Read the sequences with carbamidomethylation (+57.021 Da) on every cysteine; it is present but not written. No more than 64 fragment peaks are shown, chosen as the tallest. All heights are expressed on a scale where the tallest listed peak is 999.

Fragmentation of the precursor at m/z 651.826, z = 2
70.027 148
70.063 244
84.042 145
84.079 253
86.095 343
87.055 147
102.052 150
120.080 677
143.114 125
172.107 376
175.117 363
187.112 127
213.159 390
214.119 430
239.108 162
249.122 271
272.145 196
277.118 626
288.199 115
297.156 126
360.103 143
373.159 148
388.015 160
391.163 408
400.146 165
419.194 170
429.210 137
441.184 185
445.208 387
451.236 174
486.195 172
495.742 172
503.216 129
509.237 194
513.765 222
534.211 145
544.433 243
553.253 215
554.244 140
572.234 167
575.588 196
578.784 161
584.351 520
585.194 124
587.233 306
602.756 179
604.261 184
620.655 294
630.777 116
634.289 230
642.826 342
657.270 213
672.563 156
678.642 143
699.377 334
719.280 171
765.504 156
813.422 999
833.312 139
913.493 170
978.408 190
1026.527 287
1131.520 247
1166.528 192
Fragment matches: {"175.117": "y1 +R", "288.199": "y2 +L", "584.351": "y5 +PQA", "699.377": "y6 +D", "813.422": "y7 +N", "1026.527": "y9 +NV", "513.765": "y9^2", "277.118": "b2 +FE", "391.163": "b3 +N", "604.261": "b5 +VN", "249.122": "a2", "642.826": "parent-H2O^2", "297.156": "internal PQA", "70.063": "imm(P)", "86.095": "imm(L/I)", "87.055": "imm(N)", "120.080": "imm(F)"}
Top hit: FENVNDPQALR (prob. 99%)
Molecular formula: C56H87N17O19
Theoretical neutral mass: 1301.6364 Da
Explained intensity: 40%
Bonds covered: 7 of 10
Source protein: PH domain-containing protein (HFX_1272, I3R425)
Residues: 162-172
Taxon: Haloferax mediterranei
Precursor neutral mass: 1301.637 Da

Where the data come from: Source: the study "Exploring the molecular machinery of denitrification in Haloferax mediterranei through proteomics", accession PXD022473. Sample species: Haloferax mediterranei ATCC 33500. Digestion enzyme: trypsin. Fragmentation technique: CID.